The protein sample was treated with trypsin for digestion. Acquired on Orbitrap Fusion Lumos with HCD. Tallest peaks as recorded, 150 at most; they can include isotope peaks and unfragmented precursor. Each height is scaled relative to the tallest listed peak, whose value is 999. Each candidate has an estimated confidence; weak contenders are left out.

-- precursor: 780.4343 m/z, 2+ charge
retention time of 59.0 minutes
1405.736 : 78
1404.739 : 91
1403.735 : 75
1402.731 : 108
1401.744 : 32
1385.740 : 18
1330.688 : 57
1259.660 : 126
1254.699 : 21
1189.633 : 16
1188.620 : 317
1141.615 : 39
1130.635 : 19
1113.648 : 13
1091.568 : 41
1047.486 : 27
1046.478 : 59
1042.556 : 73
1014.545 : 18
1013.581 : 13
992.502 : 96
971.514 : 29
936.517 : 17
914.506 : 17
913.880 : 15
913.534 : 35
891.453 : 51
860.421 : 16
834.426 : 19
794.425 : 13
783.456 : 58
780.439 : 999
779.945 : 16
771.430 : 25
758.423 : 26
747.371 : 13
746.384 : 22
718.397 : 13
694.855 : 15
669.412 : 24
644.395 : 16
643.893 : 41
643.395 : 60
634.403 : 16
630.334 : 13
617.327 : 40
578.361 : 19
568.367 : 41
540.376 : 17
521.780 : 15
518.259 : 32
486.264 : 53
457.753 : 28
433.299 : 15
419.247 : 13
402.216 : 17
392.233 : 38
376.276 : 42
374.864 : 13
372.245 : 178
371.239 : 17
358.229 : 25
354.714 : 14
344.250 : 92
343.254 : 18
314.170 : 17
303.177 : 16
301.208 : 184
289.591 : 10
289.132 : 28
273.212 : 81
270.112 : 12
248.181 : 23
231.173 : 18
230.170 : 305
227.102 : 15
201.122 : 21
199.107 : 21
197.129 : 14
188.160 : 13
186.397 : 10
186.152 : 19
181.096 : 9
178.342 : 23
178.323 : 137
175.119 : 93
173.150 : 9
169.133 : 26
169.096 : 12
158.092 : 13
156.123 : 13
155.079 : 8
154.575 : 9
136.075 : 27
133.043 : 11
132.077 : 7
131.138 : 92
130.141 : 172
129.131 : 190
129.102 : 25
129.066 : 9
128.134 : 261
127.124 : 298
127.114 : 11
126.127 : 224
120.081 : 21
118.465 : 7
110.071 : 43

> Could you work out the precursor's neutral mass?
1558.854 Da [(m/z − 1.00728) × 2].

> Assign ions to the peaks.
y1 at 175.12, y3 at 419.25, y8 at 834.43, y9 at 891.45, y10 at 992.50, y11 at 1091.57, y12 at 1188.62, y13 at 1259.66, y13^2+ at 630.33, b1 at 301.21, b2 at 372.25, b4 at 568.37, b5 at 669.41, b7 at 783.46, b8 at 914.51, b9 at 971.51, b10 at 1042.56, b11 at 1141.62, b12 at 1254.70, b13 at 1385.74, y1-17 at 158.09, y2-17 at 289.13, y3-17 at 402.22, a1 at 273.21, a2 at 344.25, precursor-18^2+ at 771.43, precursor^2+ at 780.44, int GA at 129.07, int AP at 169.10, int PV-28 at 169.13, int PV at 197.13, int VT at 201.12, intact tag at 230.17, reporter ion at 126.13, reporter ion at 127.12, reporter ion at 128.13, reporter ion at 129.13, reporter ion at 130.14, reporter ion at 131.14, intact tag isotope at 231.17, y12 isotope at 1189.63

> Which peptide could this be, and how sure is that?
[+229.1629]-AAPVTGGMGAVLMR (prob. 99%)

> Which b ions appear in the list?
b1, b2, b4, b5, b7, b8, b9, b10, b11, b12 and b13.

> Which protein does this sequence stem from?
Protein SON (SON, P18583), residues 2301 to 2314.

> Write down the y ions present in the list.
y1, y3, y8, y9, y10, y11, y12 and y13.